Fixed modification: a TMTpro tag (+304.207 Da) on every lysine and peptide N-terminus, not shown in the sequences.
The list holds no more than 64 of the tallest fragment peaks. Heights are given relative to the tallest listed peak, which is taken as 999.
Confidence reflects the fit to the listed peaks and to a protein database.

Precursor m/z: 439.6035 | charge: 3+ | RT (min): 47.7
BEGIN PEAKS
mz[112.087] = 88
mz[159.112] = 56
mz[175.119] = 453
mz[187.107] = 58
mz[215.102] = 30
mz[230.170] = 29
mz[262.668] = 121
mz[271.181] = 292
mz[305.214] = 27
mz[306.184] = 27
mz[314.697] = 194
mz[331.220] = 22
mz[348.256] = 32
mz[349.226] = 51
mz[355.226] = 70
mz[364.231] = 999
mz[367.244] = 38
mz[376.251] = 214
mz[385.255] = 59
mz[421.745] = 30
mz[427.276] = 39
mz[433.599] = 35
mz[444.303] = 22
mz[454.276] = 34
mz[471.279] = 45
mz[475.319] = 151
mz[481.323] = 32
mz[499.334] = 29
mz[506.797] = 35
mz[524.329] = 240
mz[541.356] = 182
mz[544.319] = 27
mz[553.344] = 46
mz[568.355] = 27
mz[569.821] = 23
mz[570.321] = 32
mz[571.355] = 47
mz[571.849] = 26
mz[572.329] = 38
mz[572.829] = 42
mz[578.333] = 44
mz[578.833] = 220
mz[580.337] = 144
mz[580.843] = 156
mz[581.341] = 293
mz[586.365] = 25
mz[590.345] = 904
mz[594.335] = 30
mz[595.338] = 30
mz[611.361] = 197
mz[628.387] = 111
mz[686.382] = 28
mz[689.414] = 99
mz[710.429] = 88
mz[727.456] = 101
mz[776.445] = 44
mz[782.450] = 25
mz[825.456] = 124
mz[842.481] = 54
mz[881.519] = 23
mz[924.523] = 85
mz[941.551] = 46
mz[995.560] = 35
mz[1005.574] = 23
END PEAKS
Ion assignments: imm. R-NH3 = 112.087, internal VS-CO = 159.112, y(1) = 175.119, internal VS = 187.107, internal VD = 215.102, y(4)-NH3(2+) = 262.668, y(4)(2+) = 271.181, intact tag = 305.214, y(5)-NH3(2+) = 306.184, y(5)(2+) = 314.697, y(2) = 331.220, a(1) = 348.256, y(6)-H2O(2+) = 355.226, y(6)(2+) = 364.231, internal PLR = 367.244, b(1) = 376.251, y(7)(2+) = 421.745, y(3)-NH3 = 427.276, parent-H2O(3+) = 433.599, y(3) = 444.303, internal SPLR = 454.276, y(8)(2+) = 471.279, b(2) = 475.319, y(4)-NH3 = 524.329, y(4) = 541.356, b(8)(2+) = 571.849, b(3)-H2O = 572.329, b(3) = 590.345, y(5)-NH3 = 611.361, y(5) = 628.387, b(4) = 689.414, y(6)-NH3 = 710.429, y(6) = 727.456, b(5) = 776.445, y(7)-NH3 = 825.456, y(7) = 842.481, y(8)-NH3 = 924.523, y(8) = 941.551
Putative peptide: AVDVSPLRR
Probability: 0.99
Calculated monoisotopic mass: 1315.7897 Da | Explained intensity: 78% | Bond coverage: 8 of 8 | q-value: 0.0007 | From protein: Small ribosomal subunit protein uS7 (RPS5, P46782) | Measured neutral mass: 1315.789 Da | Residues whose order the peaks leave open: none

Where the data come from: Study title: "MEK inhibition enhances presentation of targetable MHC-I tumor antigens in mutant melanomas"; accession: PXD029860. The sample was taken from Homo sapiens. The sample: strain: SK-MEL-28; material: melanoma cells. Protease: trypsin. MS/MS on Orbitrap Exploris 480, fragmentation by HCD.